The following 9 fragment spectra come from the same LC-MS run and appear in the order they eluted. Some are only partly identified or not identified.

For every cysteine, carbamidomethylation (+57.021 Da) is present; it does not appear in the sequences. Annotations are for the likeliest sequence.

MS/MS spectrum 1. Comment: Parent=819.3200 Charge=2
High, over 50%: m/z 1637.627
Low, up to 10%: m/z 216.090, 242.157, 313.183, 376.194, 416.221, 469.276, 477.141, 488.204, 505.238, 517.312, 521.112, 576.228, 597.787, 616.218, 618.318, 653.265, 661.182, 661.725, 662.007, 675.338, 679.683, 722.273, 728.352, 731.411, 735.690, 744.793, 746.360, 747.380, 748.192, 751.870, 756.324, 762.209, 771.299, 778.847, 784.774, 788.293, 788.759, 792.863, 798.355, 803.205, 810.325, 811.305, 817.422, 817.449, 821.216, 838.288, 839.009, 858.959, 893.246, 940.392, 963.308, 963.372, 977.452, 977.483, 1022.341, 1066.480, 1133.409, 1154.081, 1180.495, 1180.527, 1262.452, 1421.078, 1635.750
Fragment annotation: y3 = 376.194; y4 = 505.238; y5 = 618.318; y6 = 675.338; y8 = 817.422; y9 = 977.452; b5 = 661.182; b6 = 821.216; b8 = 963.308; b10 = 1133.409; b11 = 1262.452; y4-NH3 = 488.204; b6-H2O = 803.205; p-H2O(2+) = 810.325; p = 1637.627
Peptide call: SQY[Phospho]DSCAAGLESNR
Reliability: highly likely, 85%
Other candidates: another sequence or form (less likely, 15%)
Modified residues: phosphorylation on Y3; Chemical formula: C61H97N20O29PS; Theoretical neutral mass: 1636.6189 Da; Cleavages seen: 6 of 13; Order not shown by the fragments: S1-S5, S12-R14

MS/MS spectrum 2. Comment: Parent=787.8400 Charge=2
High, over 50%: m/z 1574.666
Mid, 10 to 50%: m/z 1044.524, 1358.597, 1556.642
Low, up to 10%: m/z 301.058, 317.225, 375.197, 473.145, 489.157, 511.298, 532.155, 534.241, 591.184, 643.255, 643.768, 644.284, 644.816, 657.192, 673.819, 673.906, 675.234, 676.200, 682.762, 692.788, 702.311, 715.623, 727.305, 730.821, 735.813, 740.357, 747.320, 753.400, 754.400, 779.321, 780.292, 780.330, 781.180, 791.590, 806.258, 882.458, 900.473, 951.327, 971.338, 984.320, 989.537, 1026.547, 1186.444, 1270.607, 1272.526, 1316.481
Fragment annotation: y5 = 511.298; y7 = 753.400; y8 = 900.473; y10 = 1044.524; y11(2+) = 644.284; y12 = 1358.597; b6-H2O = 657.192; p-NH3(2+) = 779.321; p = 1574.666
Peptide call: DTAY[Phospho]GSFQNGHGIK
Reliability: highly likely, 90%
Modified residues: phosphorylation on Y4; Chemical formula: C65H96N19O25P; Theoretical neutral mass: 1573.6562 Da; Cleavages seen: 6 of 13; Order not shown by the fragments: D1-T2, G5-S6, Q8-N9, G10-K14

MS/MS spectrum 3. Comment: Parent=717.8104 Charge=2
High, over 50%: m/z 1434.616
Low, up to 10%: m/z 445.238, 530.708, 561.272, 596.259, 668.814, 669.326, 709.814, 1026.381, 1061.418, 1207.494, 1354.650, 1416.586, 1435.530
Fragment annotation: y4 = 561.272; y7(2+) = 530.708; y8 = 1207.494; p-H3PO4(2+) = 668.814; p = 1434.616
Peptide call: NLFQQY[Phospho]DRDR
Reliability: highly likely, 90%
Modified residues: phosphorylation on Y6; Chemical formula: C58H88N19O22P; Theoretical neutral mass: 1433.6089 Da; Cleavages seen: 3 of 9; Order not shown by the fragments: N1-L2, Q4-Y6, D7-R10

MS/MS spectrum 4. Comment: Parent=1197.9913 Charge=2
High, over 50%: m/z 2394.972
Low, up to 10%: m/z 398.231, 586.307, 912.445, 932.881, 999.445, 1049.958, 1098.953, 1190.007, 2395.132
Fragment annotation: y8 = 999.445; y18(2+) = 1098.953; p = 2394.972
Peptide call: TPQASTY[Phospho]SYETSDLCYTAEK
Reliability: less likely, 10%
Other candidates: TPQASTYSY[Phospho]ETSDLCYTAEK (less likely, 10%); TPQASTYSYETS[Phospho]DLCYTAEK (less likely, 10%); TPQASTYS[Phospho]YETSDLCYTAEK (less likely, 5%); another sequence or form (more likely than not, 65%)
Positional isomers that this scan does not fully resolve.

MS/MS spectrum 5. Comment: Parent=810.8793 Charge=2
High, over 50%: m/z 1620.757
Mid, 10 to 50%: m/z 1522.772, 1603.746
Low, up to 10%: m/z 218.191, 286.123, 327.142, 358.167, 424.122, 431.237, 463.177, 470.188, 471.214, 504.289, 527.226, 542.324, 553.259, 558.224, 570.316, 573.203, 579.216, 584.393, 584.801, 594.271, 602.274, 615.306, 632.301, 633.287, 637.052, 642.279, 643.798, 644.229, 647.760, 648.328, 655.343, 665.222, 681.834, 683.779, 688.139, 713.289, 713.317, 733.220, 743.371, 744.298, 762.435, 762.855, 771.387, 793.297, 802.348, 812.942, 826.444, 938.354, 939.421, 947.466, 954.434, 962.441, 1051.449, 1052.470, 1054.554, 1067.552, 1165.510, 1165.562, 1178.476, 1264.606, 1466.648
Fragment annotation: y8 = 938.354; y9 = 1051.449; y11(2+) = 632.301; y12(2+) = 681.834; b3 = 358.167; b5 = 570.316; y6-H3PO4 = 602.274; p = 1620.757
Peptide call: EEVVLLTHGDS[Phospho]VDK
Reliability: more likely than not, 80%
Other candidates: EEVVLLT[Phospho]HGDSVDK (less likely, 10%)
Positional isomers that this scan does not fully resolve.

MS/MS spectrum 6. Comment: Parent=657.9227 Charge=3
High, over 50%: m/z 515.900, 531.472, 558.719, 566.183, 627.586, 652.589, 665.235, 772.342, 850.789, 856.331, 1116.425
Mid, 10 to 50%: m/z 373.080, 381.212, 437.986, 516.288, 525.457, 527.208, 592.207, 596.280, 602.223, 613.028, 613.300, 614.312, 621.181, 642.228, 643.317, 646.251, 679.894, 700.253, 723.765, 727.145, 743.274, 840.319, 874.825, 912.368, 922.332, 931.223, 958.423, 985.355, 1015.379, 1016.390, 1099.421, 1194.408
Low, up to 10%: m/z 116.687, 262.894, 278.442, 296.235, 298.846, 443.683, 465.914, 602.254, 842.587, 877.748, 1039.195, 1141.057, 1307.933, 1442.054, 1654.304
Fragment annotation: y3 = 381.212; y5 = 643.317; y6 = 772.342; y7 = 1015.379; y8 = 1116.425; y8(2+) = 558.719; b5 = 613.300; b6 = 856.331; b9(2+) = 665.235; y8-NH3 = 1099.421; b5-NH3 = 596.280; b8-NH3(2+) = 592.207; y7 isotope = 1016.390
Peptide call: VRENNY[Phospho]TY[Phospho]EFDFSK
Reliability: highly likely, 90%
Modified residues: phosphorylation on Y6 and phosphorylation on Y8; Chemical formula: C82H116N20O33P2; Theoretical neutral mass: 1970.7489 Da; Cleavages seen: 6 of 13; Order not shown by the fragments: V1-N5, F10-D11, F12-K14

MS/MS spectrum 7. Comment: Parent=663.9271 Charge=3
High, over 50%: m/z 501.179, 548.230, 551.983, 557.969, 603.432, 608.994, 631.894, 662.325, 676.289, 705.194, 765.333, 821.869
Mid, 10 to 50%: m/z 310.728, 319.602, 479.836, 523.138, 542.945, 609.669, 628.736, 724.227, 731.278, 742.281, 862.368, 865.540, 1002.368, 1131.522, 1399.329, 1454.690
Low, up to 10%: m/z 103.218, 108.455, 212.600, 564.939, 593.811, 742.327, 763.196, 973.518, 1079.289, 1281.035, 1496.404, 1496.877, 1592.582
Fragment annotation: y4 = 548.230; y5 = 676.289; y6 = 862.368; b5 = 724.227
Peptide call: DIHDY[Phospho]EFQWQEDER
Reliability: highly likely, 90%
Modified residues: phosphorylation on Y5; Chemical formula: C84H113N22O33P; Theoretical neutral mass: 1988.7578 Da; Cleavages seen: 4 of 13; Order not shown by the fragments: D1-Y5, E6-Q8, E11-R14

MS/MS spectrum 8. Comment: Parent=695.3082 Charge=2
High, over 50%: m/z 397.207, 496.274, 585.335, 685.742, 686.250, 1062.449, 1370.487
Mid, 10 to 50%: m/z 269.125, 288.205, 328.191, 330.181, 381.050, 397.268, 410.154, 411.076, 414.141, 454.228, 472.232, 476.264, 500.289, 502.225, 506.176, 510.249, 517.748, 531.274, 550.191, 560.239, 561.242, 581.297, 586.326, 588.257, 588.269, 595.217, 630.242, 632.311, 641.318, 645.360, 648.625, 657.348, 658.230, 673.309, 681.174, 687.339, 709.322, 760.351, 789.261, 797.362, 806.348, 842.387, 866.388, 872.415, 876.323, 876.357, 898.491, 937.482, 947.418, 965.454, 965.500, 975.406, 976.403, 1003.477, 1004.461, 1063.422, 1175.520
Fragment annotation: y5 = 658.230; y7 = 876.323; y8 = 975.406; y9 = 1062.449; y10 = 1175.520; y10(2+) = 588.257; b3 = 328.191; b6 = 585.335; y5-H3PO4 = 560.239; b4-H2O = 397.207; b5-H2O = 496.274; b10-H3PO4 = 1003.477; y8 isotope = 976.403
Peptide call: DVLSVAFS[Phospho]SDNR
Reliability: more likely than not, 70%
Other candidates: DVLSVAFSS[Phospho]DNR (less likely, 25%)
Positional isomers that this scan does not fully resolve.

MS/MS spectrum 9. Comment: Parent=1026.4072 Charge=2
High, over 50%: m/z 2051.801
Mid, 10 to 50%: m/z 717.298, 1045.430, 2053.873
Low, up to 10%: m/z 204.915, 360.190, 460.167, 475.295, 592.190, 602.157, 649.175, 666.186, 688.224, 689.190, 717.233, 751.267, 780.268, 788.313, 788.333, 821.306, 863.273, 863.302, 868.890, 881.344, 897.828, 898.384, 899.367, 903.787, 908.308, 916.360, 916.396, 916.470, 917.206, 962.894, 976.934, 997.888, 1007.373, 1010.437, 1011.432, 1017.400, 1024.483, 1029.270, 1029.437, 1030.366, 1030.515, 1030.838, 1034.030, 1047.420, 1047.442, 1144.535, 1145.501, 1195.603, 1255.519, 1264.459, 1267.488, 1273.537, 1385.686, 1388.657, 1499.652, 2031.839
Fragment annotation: y5 = 717.298; y6 = 788.333; y7 = 916.396; y8 = 1045.430; y10 = 1273.537; y14(2+) = 916.360; y15(2+) = 997.888; b5 = 666.186; b7 = 908.308; b8 = 1007.373; b10 = 1264.459; y7-H2O = 898.384; y7-NH3 = 899.367; y10-H2O = 1255.519; p-H2O(2+) = 1017.400; p = 2051.801
Peptide call: GYSY[Phospho]DLEVEQAY[Phospho]DLAR
Reliability: highly likely, 90%
Other candidates: GY[Phospho]SYDLEVEQAY[Phospho]DLAR (less likely, 5%)
Positional isomers that this scan does not fully resolve.
Modified residues: phosphorylation on Y4 and phosphorylation on Y12; Chemical formula: C84H124N20O36P2; Theoretical neutral mass: 2050.7962 Da; Cleavages seen: 9 of 15; Order not shown by the fragments: S3-D5, Y12-R16

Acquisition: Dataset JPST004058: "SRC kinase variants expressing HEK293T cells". Species sampled: Homo sapiens. The sample: strain: HEK293T; material: cell lysate; extract: TiO2 phosphopeptide enrichment. The proteins were cleaved with trypsin.